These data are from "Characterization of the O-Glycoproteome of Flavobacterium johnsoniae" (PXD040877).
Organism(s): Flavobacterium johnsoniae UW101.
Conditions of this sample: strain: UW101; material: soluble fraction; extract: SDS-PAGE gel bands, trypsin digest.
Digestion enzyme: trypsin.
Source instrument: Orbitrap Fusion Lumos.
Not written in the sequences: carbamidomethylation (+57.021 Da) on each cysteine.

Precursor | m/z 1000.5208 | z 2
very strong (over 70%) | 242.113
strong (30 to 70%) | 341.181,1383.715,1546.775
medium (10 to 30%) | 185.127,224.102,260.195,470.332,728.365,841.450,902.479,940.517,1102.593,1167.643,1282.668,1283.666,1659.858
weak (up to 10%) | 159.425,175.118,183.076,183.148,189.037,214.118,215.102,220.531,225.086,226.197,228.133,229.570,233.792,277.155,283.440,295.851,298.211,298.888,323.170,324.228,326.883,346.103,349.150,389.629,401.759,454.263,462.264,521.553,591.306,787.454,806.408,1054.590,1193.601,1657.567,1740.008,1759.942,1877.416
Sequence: (+42.01)-AQVIYTDNIVLHESLSR
Reliability: 80%
Not ruled out: n/a
Ion assignments: b2 (242.113), b3 (341.181), y13 (1546.775), y12 (1383.715), y8 (940.517), y10 (1167.643), y7 (841.450), y6 (728.365), b2-18 (224.102), y11 isotope (1283.666), y11 (1282.668), y14 (1659.858), b3-18 (323.170), b4 (454.263), y1 (175.118), int(QV) (228.133), y5 (591.306), int(IY) (277.155), a2 (214.118), y4 (462.264), b2-17 (225.086)